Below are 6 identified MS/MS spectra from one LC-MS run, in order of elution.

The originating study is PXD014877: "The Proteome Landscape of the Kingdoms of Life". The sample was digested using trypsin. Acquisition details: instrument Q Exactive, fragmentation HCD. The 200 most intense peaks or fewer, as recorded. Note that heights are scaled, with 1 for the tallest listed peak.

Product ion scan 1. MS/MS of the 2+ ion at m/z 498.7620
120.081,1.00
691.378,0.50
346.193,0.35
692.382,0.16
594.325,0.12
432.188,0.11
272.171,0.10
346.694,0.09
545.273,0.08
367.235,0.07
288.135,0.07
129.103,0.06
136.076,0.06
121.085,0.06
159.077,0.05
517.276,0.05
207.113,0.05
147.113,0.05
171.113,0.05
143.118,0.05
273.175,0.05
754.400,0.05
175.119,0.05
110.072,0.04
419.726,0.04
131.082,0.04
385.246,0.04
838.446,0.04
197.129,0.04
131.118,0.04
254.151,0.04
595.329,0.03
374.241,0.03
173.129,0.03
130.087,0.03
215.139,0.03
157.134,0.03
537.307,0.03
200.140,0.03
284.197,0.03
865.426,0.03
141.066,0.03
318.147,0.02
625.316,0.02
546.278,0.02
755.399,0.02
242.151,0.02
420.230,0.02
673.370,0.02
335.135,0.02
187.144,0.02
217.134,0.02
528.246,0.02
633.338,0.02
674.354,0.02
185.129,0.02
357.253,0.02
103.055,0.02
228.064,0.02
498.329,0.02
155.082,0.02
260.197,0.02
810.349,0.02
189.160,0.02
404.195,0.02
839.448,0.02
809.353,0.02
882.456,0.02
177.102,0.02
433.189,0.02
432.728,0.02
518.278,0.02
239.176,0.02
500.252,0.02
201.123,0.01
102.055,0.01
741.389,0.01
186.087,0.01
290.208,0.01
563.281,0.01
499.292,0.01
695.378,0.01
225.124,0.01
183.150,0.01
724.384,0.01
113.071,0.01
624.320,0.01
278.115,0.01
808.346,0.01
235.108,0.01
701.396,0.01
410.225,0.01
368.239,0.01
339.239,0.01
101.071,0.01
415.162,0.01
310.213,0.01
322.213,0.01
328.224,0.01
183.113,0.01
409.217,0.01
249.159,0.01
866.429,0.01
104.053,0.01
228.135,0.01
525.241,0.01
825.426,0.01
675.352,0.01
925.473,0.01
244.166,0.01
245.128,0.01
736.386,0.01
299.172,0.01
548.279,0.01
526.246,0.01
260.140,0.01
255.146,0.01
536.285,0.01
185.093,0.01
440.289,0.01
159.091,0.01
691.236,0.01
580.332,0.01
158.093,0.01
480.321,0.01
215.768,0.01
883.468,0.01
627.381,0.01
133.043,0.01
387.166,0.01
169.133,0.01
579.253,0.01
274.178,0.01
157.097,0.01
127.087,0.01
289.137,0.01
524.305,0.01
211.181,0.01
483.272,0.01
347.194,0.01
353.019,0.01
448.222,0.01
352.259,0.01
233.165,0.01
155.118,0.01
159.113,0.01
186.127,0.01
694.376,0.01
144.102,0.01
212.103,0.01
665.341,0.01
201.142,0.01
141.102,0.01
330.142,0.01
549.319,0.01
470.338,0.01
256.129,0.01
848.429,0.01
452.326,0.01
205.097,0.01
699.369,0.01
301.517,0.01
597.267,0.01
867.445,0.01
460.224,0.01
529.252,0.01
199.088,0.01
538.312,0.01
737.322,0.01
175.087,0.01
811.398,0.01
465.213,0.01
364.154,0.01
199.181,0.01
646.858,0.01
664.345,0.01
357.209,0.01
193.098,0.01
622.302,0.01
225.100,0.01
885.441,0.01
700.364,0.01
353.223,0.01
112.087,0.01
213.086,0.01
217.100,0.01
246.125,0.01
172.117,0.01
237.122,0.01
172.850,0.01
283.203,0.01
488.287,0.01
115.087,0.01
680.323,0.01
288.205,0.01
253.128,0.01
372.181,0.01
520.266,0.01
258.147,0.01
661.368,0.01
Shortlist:
- ASFPGYNIK 0.99
Mods: none
Theoretical neutral mass: 995.5076 Da
Precursor error: +1.8 ppm
Labelled peaks: y(1) 147.113; y(2) 260.197; y(3) 374.241; y(4) 537.307; y(5) 594.325; y(6) 691.378; y(6)++ 346.193; y(7) 838.446; y(7)++ 419.726; y(8) 925.473; b(2) 159.077; b(5) 460.224; b(7) 737.322; y(1)-H2O 129.103; y(1)-NH3 130.087; y(6)-NH3 674.354; b(2)-H2O 141.066; b(3)-H2O 288.135; a(2) 131.082; internal PG-CO 127.087; internal PG 155.082; internal NI-CO 200.140; internal SF-CO 207.113; internal SF-H2O 217.100; internal FP-CO 217.134; internal NI 228.135; internal SF 235.108; internal FP 245.128; internal YN 278.115; internal PGY 318.147; internal GYN 335.135; internal PGYN 432.188; internal GYNI 448.222; internal FPGY 465.213; internal PGYNI 545.273; imm(F) 120.081; imm(Y) 136.076; imm(F) iso1 121.085; internal NI-CO iso1 201.142; b(3)-H2O iso1 289.137; y(6)++ iso1 346.694; y(6)++ iso2 347.194; y(7)++ iso1 420.230; internal PGYN iso1 433.189; y(4) iso1 538.312; internal PGYNI iso1 546.278; y(5) iso1 595.329; y(6)-NH3 iso1 675.352; y(6) iso1 692.382; y(7) iso1 839.448

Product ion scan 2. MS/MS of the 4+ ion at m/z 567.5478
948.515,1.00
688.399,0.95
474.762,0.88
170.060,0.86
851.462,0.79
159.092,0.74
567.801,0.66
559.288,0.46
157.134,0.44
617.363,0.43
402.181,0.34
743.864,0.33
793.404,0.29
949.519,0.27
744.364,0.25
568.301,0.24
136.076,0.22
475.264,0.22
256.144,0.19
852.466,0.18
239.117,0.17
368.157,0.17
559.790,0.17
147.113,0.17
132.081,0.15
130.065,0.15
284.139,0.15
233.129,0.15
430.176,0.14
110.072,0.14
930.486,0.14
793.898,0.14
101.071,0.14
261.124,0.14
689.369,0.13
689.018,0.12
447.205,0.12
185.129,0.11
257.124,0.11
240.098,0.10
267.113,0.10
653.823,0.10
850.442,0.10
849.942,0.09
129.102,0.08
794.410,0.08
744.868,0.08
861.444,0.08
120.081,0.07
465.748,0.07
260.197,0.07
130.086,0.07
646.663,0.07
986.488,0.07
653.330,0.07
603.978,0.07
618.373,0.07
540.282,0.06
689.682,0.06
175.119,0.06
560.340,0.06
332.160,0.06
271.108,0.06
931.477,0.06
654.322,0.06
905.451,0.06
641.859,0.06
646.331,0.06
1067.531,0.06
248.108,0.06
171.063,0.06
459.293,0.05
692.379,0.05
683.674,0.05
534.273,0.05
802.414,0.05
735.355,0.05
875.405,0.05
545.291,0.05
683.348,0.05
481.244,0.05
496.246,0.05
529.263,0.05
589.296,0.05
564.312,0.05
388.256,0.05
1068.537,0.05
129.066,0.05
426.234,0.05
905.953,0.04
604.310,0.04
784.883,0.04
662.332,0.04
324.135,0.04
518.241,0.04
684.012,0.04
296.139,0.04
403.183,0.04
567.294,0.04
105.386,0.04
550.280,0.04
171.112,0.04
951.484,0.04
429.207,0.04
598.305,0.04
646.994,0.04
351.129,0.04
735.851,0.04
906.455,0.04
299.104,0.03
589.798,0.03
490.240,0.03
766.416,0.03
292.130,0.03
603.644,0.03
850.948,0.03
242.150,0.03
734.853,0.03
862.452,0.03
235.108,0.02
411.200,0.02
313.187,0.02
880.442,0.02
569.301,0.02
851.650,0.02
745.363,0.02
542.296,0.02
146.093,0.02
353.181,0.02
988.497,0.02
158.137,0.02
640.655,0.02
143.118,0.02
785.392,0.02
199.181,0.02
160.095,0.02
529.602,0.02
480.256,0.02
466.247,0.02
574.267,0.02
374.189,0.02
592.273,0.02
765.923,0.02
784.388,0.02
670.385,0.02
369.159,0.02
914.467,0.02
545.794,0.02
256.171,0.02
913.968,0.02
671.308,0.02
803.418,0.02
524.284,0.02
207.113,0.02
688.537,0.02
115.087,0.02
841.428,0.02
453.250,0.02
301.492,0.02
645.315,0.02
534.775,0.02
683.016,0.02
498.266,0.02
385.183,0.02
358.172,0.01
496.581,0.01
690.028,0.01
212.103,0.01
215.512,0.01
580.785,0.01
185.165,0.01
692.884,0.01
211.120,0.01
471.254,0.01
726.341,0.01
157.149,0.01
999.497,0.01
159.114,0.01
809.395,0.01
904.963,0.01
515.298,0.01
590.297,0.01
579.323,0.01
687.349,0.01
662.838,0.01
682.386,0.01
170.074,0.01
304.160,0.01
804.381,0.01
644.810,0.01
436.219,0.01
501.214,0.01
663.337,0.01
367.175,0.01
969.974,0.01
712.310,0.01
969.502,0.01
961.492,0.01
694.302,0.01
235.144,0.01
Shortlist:
- AIQQQLVYQQHHTQFLER 0.99
Mods: none
Theoretical neutral mass: 2266.1607 Da
Precursor error: +0.6 ppm
Labelled peaks: y(1) 175.119; y(2) 304.160; y(4) 564.312; y(5) 692.379; y(7) 930.486; y(7)++ 465.748; y(8) 1067.531; y(8)++ 534.273; y(9)++ 598.305; y(10)++ 662.332; y(11)++ 743.864; y(11)+++ 496.246; y(12)++ 793.404; y(12)+++ 529.263; y(13)++ 849.942; y(14)++ 913.968; b(2) 185.129; b(3) 313.187; b(6) 682.386; y(9)-H2O++ 589.296; y(10)-H2O++ 653.330; y(10)-NH3++ 653.823; y(11)-H2O++ 734.853; y(11)-NH3++ 735.355; y(12)-H2O++ 784.388; y(12)-NH3++ 784.883; y(13)-NH3++ 841.428; y(14)-H2O++ 904.963; y(14)-NH3++ 905.451; y(15)-NH3++ 969.502; a(2) 157.134; internal HTQ 367.175; internal QQQ 385.183; internal QHH 403.183; internal IQQQ 498.266; imm(Q) 101.071; imm(H) 110.072; imm(F) 120.081; imm(Y) 136.076; a(2) iso1 158.137; y(7)++ iso1 466.247; y(11)+++ iso1 496.581; y(12)+++ iso1 529.602; y(8)++ iso1 534.775; y(9)-H2O++ iso1 589.798; y(9)-H2O++ iso2 590.297; y(10)-NH3++ iso1 654.322; y(10)++ iso1 662.838; y(10)++ iso2 663.337; y(11)-NH3++ iso1 735.851; y(11)++ iso1 744.364; y(11)++ iso2 744.868; y(11)++ iso3 745.363; y(12)-NH3++ iso1 785.392; y(13)++ iso1 850.442; y(13)++ iso2 850.948; y(14)-NH3++ iso1 905.953; y(14)-NH3++ iso2 906.455; y(14)++ iso1 914.467; y(8) iso1 1068.537
Probable co-eluting peptide: WPYAGTAGAIK (2+), giving y(1) 147.113; y(2) 260.197; b(2) 284.139; y(4) 388.256; b(3) 447.205; y(5) 459.293; b(4) 518.241; y(6) 560.340; y(7) 617.363; y(8) 688.399; y(9) 851.462; b(9) 875.405; y(10) 948.515

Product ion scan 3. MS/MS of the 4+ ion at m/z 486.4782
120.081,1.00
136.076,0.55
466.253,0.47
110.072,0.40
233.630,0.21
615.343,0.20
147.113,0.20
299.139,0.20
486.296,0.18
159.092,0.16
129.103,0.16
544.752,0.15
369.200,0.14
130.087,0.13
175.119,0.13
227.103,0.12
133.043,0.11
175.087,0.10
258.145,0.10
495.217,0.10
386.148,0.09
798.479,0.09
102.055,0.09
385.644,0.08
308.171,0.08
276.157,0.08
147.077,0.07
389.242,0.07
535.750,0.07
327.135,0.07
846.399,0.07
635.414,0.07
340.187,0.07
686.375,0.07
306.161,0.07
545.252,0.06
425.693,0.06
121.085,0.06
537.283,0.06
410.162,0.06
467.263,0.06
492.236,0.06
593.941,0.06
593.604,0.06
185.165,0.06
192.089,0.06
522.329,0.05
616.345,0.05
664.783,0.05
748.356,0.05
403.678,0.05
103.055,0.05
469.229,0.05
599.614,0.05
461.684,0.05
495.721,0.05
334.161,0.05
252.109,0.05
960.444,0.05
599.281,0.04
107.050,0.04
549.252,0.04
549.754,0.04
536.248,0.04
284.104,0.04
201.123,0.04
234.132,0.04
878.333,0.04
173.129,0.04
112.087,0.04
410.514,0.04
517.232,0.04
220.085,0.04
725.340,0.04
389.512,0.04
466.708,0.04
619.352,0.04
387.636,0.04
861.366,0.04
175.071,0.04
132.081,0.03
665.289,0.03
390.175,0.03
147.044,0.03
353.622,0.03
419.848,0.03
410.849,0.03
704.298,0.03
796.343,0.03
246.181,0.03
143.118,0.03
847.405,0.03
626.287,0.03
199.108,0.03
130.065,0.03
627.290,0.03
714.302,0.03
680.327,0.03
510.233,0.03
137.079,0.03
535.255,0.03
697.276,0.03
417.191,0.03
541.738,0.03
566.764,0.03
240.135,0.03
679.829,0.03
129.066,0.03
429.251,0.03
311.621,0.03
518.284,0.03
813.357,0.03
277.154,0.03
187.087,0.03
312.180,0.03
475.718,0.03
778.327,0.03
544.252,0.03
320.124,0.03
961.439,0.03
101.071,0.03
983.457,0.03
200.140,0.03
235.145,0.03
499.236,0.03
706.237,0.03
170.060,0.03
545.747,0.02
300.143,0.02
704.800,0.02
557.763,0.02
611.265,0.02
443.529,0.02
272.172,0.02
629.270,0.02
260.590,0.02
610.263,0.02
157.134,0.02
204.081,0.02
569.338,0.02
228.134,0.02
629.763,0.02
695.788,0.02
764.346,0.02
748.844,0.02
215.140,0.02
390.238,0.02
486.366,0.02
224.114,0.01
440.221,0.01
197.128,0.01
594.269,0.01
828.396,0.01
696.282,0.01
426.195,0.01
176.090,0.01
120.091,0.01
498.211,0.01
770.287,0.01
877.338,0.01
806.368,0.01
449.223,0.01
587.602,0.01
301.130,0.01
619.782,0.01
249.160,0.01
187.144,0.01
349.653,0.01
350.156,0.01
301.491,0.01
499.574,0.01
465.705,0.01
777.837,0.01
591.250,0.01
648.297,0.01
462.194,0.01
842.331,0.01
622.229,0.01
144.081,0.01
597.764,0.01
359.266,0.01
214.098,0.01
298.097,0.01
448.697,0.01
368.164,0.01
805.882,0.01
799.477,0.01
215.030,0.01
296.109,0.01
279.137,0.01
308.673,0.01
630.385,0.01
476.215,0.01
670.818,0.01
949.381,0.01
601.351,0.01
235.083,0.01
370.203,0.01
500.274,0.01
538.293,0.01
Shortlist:
- FWNHEFVHC[Carbamidomethyl]APEIEK 0.99
Mods: carbamidomethylation on C9
Theoretical neutral mass: 1941.8832 Da
Precursor error: +0.3 ppm
Labelled peaks: y(1) 147.113; y(2) 276.157; y(3) 389.242; y(4) 518.284; y(5) 615.343; y(5)++ 308.171; y(6) 686.375; y(7) 846.399; y(8) 983.457; y(8)++ 492.236; y(11)++ 679.829; y(12)++ 748.356; y(12)+++ 499.236; y(14)+++ 599.281; b(2) 334.161; b(5) 714.302; b(6) 861.366; b(7) 960.444; b(8)++ 549.252; b(9)++ 629.270; b(9)+++ 419.848; b(10)++ 664.783; b(10)+++ 443.529; b(12)++ 777.837; y(1)-H2O 129.103; y(1)-NH3 130.087; y(2)-H2O 258.145; y(4)-H2O 500.274; y(7)-H2O 828.396; y(11)-H2O++ 670.818; b(5)-NH3 697.276; a(2) 306.161; internal PEI 340.187; internal PEIE 469.229; imm(E) 102.055; imm(H) 110.072; imm(F) 120.081; imm(C(cam)) 133.043; imm(W) 159.092; imm(F) iso1 121.085; y(5)++ iso1 308.673; y(12)+++ iso1 499.574; b(8)++ iso1 549.754; y(14)+++ iso1 599.614; y(5) iso1 616.345; b(10)++ iso1 665.289; y(11)++ iso1 680.327; y(7) iso1 847.405

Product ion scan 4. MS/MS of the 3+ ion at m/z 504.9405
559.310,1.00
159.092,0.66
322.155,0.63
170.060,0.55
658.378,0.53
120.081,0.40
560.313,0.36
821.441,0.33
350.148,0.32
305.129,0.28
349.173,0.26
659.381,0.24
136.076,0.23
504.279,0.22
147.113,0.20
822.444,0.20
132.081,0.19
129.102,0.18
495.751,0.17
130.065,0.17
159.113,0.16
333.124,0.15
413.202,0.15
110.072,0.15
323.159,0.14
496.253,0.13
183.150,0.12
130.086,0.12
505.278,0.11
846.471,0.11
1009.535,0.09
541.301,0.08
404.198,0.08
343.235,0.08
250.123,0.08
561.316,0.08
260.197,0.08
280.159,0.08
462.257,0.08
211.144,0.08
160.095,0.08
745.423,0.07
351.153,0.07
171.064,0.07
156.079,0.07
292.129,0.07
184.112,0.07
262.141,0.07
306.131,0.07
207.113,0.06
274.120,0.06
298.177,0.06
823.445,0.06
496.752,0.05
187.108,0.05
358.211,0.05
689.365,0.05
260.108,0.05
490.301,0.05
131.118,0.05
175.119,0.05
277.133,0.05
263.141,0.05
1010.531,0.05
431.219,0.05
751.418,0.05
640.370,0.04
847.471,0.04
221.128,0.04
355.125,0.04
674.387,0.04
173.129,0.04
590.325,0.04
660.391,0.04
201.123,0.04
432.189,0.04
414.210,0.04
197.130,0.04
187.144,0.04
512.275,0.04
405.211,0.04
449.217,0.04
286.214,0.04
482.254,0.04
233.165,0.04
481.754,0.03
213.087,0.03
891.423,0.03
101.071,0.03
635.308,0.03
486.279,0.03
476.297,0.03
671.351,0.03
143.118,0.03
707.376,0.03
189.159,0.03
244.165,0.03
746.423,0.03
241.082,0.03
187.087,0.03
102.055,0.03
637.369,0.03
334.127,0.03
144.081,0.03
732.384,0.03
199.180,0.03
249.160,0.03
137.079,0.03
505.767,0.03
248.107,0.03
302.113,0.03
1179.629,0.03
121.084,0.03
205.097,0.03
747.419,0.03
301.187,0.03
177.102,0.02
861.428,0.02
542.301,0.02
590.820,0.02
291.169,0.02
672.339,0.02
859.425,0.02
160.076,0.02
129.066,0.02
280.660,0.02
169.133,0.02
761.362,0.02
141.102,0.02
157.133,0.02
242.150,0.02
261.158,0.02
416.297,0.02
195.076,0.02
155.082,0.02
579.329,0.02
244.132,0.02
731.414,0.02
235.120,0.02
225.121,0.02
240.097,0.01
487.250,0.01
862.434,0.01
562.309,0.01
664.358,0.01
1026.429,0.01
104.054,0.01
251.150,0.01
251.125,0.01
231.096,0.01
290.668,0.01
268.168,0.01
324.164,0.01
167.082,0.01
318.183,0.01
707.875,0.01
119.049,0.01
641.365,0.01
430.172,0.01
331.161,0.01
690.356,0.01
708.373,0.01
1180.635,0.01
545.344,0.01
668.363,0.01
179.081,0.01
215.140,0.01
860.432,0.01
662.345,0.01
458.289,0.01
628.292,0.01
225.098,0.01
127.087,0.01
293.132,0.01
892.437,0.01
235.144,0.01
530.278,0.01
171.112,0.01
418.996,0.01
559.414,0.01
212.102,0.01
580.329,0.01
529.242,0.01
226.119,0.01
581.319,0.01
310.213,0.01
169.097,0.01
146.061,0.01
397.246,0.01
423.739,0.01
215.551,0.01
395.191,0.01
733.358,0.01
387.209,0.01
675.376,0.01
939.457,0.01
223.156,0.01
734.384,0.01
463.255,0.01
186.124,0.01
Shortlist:
- VSFGLYTAEEIRK 0.98
Mods: none
Theoretical neutral mass: 1511.7984 Da
Precursor error: +0.8 ppm
Labelled peaks: y(1) 147.113; y(3) 416.297; y(4) 545.344; y(5) 674.387; y(6) 745.423; y(7) 846.471; y(7)++ 423.739; y(8) 1009.535; y(10) 1179.629; y(10)++ 590.325; y(12)++ 707.376; b(2) 187.108; y(1)-H2O 129.102; y(1)-NH3 130.086; y(10)-H2O++ 581.319; b(2)-H2O 169.097; b(5)-H2O 486.279; a(2) 159.113; imm(E) 102.055; imm(F) 120.081; imm(Y) 136.076; imm(F) iso1 121.084; imm(Y) iso1 137.079; y(12)++ iso1 707.875; y(12)++ iso2 708.373; y(6) iso1 746.423; y(7) iso1 847.471; y(8) iso1 1010.531; y(10) iso1 1180.635

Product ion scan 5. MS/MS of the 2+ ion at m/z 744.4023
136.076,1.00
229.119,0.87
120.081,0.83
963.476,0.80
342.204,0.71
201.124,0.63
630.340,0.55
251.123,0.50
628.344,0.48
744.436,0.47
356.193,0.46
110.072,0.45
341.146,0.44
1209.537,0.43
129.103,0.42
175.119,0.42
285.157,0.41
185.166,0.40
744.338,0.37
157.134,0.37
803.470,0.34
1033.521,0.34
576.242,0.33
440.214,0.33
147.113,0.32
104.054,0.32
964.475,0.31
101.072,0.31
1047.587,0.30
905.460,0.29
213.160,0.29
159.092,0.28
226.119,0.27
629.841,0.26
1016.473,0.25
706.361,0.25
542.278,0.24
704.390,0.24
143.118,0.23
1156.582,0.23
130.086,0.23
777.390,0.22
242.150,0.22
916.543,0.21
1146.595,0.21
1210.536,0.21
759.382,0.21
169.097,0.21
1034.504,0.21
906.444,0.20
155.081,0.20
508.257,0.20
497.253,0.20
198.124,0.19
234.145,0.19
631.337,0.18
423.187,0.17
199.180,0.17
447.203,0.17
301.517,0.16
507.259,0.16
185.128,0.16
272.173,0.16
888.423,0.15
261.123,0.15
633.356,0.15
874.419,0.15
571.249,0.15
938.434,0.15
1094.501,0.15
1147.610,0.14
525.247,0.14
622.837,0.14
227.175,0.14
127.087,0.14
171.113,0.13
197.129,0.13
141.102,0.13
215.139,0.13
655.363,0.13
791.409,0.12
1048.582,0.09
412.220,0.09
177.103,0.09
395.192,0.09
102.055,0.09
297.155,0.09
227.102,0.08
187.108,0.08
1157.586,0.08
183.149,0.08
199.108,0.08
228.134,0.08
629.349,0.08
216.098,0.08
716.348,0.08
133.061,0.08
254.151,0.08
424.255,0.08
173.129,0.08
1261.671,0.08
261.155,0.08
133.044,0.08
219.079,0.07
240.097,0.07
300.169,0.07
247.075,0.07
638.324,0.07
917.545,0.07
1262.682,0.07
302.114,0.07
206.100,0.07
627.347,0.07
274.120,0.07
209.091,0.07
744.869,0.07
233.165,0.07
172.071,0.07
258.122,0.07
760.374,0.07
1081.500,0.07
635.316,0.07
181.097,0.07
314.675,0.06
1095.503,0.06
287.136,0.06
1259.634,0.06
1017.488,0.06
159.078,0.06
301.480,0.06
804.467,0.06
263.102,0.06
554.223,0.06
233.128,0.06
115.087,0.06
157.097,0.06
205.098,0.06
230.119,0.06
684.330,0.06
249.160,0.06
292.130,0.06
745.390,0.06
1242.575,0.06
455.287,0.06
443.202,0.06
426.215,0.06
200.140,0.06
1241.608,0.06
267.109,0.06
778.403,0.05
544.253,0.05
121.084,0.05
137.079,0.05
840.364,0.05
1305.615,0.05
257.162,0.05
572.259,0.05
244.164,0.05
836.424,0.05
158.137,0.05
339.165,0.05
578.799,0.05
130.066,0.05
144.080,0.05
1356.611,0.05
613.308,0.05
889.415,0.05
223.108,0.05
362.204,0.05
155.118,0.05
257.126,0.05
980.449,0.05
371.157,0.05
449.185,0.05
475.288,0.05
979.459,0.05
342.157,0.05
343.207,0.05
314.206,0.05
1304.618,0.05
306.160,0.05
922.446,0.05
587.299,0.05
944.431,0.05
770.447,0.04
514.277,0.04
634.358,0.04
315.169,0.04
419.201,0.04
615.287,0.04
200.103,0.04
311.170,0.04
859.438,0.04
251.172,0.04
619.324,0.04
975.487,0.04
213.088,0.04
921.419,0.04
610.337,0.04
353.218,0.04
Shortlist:
- DLLIQQAAQC[Carbamidomethyl]LSK 0.90
Mods: carbamidomethylation on C10
Theoretical neutral mass: 1486.7814 Da
Precursor error: +5.8 ppm
Labelled peaks: y(1) 147.113; y(2) 234.145; y(4) 507.259; y(5) 635.316; y(6) 706.361; y(7) 777.390; y(8) 905.460; y(9) 1033.521; y(10) 1146.595; y(11)++ 630.340; b(2) 229.119; b(3) 342.204; b(4) 455.287; y(1)-H2O 129.103; y(1)-NH3 130.086; y(7)-H2O 759.382; y(7)-NH3 760.374; y(8)-NH3 888.423; y(9)-NH3 1016.473; y(9)-H2O++ 508.257; a(2) 201.124; a(3) 314.206; imm(Q) 101.072; imm(C(cam)) 133.044; b(3) iso1 343.207

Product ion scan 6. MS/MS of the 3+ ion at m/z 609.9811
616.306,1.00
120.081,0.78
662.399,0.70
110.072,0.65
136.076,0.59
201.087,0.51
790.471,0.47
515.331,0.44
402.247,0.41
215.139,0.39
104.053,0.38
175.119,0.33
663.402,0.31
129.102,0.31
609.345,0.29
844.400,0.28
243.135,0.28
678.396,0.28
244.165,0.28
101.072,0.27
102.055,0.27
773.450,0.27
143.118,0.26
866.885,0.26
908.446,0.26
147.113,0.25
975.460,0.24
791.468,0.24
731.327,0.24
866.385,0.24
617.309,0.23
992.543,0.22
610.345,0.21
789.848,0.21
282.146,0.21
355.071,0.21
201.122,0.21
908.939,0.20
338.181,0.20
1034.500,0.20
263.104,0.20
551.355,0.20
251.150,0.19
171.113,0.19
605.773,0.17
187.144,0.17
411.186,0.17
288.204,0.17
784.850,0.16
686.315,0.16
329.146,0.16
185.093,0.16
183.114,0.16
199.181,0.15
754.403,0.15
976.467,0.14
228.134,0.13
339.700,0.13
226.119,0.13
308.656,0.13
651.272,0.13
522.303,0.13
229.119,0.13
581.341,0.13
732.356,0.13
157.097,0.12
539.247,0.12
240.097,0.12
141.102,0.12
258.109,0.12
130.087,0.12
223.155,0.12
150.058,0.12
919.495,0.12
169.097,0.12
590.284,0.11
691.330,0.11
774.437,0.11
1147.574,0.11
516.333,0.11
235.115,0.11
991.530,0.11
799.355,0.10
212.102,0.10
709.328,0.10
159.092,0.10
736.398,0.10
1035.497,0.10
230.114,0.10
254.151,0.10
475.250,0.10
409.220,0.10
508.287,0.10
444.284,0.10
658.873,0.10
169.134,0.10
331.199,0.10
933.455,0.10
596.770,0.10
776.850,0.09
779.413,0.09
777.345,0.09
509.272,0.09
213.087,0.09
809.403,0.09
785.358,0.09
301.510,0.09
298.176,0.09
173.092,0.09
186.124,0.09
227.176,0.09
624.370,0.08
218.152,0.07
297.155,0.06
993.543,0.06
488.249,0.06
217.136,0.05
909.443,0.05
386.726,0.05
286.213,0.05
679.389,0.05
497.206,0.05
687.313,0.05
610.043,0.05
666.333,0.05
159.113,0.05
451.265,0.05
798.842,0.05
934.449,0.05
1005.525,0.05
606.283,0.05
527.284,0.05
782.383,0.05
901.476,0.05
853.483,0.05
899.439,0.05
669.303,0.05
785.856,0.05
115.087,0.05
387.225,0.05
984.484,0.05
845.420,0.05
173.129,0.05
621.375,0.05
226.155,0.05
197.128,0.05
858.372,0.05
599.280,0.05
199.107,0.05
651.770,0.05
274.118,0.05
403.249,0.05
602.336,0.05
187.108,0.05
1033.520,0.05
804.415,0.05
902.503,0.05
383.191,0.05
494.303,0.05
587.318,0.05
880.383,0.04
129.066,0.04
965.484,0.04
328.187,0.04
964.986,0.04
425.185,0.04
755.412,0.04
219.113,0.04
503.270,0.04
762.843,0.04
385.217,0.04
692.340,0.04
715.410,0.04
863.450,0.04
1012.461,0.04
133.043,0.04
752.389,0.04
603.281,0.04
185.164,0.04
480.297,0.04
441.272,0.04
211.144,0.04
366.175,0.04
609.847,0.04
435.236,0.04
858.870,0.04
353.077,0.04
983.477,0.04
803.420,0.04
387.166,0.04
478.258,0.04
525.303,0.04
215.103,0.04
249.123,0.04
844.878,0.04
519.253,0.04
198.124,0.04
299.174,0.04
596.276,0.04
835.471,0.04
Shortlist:
- QTPSLINVMIDPQSER 0.90
Mods: none
Theoretical neutral mass: 1826.9196 Da
Precursor error: +1.0 ppm
Labelled peaks: y(1) 175.119; y(4) 519.253; y(5) 616.306; y(5)++ 308.656; y(6) 731.327; y(6)++ 366.175; y(7) 844.400; y(8) 975.460; b(2) 230.114; b(5) 527.284; b(7) 754.403; b(8) 853.483; y(5)-NH3 599.280; b(2)-H2O 212.102; b(2)-NH3 213.087; b(5)-H2O 509.272; b(7)-H2O 736.398; b(8)-H2O 835.471; a(1) 101.072; a(3) 299.174; imm(E) 102.055; imm(M) 104.053; y(5) iso1 617.309; b(7) iso1 755.412; y(8) iso1 976.467
Probable co-eluting peptide: QVAEQFLNIR (2+), giving b(2) 228.134; y(2) 288.204; y(3) 402.247; y(4) 515.331; y(5) 662.399; y(7) 919.495